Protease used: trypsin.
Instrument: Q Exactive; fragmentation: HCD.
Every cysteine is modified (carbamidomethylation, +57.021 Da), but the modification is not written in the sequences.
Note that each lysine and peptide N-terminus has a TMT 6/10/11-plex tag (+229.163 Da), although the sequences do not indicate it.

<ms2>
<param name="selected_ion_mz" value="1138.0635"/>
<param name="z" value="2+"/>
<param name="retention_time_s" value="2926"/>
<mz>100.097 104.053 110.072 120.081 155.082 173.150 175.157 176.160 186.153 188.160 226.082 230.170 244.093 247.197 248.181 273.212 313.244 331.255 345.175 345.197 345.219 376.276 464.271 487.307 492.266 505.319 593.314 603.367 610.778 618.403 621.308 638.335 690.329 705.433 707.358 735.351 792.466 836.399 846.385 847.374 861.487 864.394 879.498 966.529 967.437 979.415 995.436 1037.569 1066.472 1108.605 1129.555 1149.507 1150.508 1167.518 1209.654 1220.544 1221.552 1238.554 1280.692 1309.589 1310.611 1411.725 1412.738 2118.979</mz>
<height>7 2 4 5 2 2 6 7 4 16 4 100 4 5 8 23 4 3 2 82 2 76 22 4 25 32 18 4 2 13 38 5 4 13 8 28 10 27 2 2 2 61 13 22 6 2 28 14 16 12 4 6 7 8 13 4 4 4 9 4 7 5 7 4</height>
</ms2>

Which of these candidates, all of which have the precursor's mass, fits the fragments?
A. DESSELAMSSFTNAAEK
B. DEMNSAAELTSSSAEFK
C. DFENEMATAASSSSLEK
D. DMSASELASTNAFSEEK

C

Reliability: very strong, 99%
Ions assigned: 230.170: whole tag, 345.197: b1, 376.276: y1, 864.394: b5, 621.308: b3, 505.319: y2, 995.436: b6, 735.351: b4, 836.399: a5, 492.266: b2, 966.529: y7, 464.271: a2, 593.314: a3, 1066.472: b7, 1037.569: y8, 705.433: y4, 618.403: y3, 1209.654: y10, 879.498: y6, 1108.605: y9, 792.466: y5, 1280.692: y11, 707.358: a4, 1167.518: b8, 1412.738: y12+i, 1150.508: b8-H2O+i, 1149.507: b8-H2O, 967.437: a6, 1411.725: y12, 120.081: Imm-F, 1238.554: b9, 1129.555: prec-NH3^2, 1309.589: b10, 1221.552: b9-H2O+i, 226.082: int(EN-H2O), 244.093: int(EN), 487.307: y2-H2O, 1220.544: b9-H2O, 846.385: b5-H2O, 847.374: b5-NH3, 104.053: Imm-M, 861.487: y6-H2O